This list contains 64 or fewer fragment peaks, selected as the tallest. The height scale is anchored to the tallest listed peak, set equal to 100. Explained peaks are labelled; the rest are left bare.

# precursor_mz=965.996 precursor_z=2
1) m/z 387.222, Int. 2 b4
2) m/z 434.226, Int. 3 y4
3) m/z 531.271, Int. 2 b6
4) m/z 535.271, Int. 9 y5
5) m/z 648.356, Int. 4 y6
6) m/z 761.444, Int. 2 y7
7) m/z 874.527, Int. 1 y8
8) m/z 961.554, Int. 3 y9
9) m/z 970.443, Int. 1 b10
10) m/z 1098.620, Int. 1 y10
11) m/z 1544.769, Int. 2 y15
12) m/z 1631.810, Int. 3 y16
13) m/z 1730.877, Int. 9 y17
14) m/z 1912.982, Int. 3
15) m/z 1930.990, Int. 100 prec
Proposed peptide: TVVSGSC[Carbamidomethyl]AAHSLLITTEGK, probability 0.99
Backbone bonds with an ion: 11 of 18; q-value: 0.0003; Protein match: Protein RCC2 (RCC2, Q9P258); Observed mass: 1929.977 Da

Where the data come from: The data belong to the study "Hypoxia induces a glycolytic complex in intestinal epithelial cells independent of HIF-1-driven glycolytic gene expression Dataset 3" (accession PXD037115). Species sampled: Homo sapiens. Sample conditions: strain: Caco-2; material: cells. For digestion, trypsin was used. The peptides were measured on Q Exactive. Note that fragments of known charge are reported as if singly charged.